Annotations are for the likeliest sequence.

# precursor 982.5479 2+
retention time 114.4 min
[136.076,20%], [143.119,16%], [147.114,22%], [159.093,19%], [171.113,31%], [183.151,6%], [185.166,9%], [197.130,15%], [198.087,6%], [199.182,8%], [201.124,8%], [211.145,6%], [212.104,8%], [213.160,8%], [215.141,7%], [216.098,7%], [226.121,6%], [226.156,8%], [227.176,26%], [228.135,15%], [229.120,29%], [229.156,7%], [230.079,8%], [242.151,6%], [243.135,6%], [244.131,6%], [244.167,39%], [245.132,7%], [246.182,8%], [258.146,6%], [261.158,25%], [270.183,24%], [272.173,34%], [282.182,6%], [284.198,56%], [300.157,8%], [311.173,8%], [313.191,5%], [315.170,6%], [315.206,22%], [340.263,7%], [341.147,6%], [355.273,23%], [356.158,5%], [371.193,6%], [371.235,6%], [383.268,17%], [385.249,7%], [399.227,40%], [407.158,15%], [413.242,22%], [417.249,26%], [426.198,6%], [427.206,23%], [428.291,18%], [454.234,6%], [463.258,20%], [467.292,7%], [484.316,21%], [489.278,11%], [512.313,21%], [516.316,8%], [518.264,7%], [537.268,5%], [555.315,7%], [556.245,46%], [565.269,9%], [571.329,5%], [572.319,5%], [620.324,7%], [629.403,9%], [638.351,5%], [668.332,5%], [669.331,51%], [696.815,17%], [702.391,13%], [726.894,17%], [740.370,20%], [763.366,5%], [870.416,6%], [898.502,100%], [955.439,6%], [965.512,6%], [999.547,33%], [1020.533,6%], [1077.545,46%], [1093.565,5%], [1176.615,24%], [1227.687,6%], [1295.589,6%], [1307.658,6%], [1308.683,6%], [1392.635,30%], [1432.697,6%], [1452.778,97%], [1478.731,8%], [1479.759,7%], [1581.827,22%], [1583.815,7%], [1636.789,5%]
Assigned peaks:
a_2: 143.119
y_1: 147.114
b_2: 171.113
y_2-NH3: 244.131
y_2: 261.158
int GLV: 270.183
b_3: 284.198
int PEN: 341.147
a_4: 355.273
b_4: 383.268
int GLVE: 399.227
y_4: 417.249
int PENL: 454.234
a_5: 484.316
b_5: 512.313
y_5: 516.316
y_6: 629.403
y_14++: 726.894
y_9: 898.502
y_10: 999.547
y_14: 1452.778
y_15: 1581.827
Shortlist:
* IGLVEPENLTPGDLVGVNK [firm]
Modifications: none
Mass error: +9.5 ppm
Matched intensity: 40%
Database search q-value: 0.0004
Organism: Nematostella vectensis

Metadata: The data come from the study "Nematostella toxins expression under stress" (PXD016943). Species of origin: Nematostella vectensis. Experimental condition: material: whole polyps (3 females pooled); strain: North Carolina population; treatment: control (20 °C, normal conditions). Digestion was done with trypsin. Peptides were fragmented with HCD and the spectra were recorded on Q Exactive.